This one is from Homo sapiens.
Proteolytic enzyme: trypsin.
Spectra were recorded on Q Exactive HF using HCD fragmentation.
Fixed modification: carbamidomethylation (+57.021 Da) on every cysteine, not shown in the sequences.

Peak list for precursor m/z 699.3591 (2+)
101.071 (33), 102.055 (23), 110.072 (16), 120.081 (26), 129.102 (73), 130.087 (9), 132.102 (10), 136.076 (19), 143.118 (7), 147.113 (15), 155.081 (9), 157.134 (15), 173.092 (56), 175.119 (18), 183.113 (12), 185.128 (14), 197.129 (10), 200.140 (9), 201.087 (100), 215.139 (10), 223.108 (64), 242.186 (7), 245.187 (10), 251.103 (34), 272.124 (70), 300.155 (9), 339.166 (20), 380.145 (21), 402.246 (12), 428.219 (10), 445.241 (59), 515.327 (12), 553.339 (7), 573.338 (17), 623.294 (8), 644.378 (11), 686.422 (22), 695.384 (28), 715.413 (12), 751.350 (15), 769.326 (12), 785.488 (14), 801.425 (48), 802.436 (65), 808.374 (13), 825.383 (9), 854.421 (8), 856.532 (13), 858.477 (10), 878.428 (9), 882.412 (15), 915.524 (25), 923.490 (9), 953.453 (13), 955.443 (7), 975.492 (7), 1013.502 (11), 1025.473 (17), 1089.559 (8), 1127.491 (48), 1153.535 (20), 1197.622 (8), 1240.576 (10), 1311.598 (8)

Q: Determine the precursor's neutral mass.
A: From (m/z − 1.00728) × 2 we get 1396.704 Da.

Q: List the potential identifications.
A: AEALDGAHLM[Oxidation]QIL
Conf.: confident

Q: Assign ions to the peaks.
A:
- 101.071: immonium Q
- 102.055: immonium E
- 110.072: immonium H
- 132.102: y1
- 173.092: a2
- 201.087: b2
- 245.187: y2
- 272.124: b3
- 300.155: int. ALD
- 878.428: b9
- 1013.502: y9
- 1025.473: b10
- 1153.535: b11
- 1197.622: y11